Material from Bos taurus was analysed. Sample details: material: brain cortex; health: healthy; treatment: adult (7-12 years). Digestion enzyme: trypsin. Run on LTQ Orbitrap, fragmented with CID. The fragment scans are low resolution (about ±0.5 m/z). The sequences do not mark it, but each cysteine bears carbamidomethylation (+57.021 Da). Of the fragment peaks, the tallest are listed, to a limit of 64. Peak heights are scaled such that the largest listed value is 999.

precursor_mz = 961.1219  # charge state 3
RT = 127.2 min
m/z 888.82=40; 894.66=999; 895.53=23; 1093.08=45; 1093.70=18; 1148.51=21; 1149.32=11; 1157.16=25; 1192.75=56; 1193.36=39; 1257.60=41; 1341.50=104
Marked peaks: y18^2 at 1093.08, y19^2 at 1157.16, y20^2 at 1192.75, y23^2 at 1341.50, y23^3 at 894.66
Likeliest peptide: AEPAEAQSEEEEIEAQGEYDKLLFR [tentative, 60%]